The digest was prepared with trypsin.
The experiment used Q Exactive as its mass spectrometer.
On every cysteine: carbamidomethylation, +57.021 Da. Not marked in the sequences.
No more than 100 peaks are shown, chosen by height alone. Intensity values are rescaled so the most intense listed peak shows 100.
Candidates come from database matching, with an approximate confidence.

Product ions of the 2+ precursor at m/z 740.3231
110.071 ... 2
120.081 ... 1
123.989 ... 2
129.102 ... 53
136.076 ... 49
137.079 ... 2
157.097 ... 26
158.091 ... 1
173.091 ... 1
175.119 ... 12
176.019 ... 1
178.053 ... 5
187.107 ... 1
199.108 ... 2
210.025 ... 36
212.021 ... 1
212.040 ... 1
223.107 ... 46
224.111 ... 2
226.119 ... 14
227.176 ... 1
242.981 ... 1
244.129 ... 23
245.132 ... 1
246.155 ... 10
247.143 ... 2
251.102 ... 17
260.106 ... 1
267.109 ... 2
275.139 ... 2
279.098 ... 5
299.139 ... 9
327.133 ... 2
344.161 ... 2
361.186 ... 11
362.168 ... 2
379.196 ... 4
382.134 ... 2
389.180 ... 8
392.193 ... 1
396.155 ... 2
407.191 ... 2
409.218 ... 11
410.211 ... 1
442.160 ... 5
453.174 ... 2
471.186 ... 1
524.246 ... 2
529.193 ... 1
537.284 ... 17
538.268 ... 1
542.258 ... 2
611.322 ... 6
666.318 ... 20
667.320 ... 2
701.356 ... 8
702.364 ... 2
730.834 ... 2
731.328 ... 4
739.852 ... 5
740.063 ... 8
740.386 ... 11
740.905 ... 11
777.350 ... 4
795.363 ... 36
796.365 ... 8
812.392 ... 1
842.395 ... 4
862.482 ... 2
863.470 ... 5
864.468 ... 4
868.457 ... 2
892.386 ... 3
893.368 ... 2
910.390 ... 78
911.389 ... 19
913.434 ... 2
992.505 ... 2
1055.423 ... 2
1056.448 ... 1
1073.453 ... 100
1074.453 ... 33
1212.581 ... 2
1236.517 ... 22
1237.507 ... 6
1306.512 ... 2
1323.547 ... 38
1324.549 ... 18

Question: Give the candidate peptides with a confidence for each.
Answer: GVSYYDEEQYAR
How sure: 0.99

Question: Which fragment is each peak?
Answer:
129.10,a(2)
136.08,imm(Y)
137.08,imm(Y) isotope
157.10,b(2)
158.09,y(1)-17
175.12,y(1)
187.11,internal VS
223.11,internal SY-28
224.11,internal SY-28 isotope
226.12,b(3)-18
244.13,b(3)
245.13,b(3) isotope
246.16,y(2)
251.10,internal SY
279.10,internal YD
299.14,internal YY-28
327.13,internal YY
379.20,a(4)
389.18,b(4)-18
392.19,y(3)-17
407.19,b(4)
409.22,y(3)
442.16,internal YYD
529.19,internal SYYD
666.32,y(5)
667.32,y(5) isotope
777.35,y(6)-18
795.36,y(6)
796.37,y(6) isotope
892.39,y(7)-18
893.37,y(7)-17
910.39,y(7)
911.39,y(7) isotope
1073.45,y(8)
1074.45,y(8) isotope
1236.52,y(9)
1306.51,y(10)-17
1323.55,y(10)
1324.55,y(10) isotope

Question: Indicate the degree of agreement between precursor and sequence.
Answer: That is an error of +0.2 ppm, since the calculated m/z is 740.3230.

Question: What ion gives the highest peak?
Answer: m/z 1073.453 = y(8); the last 8 residues (YDEEQYAR), charge 1+.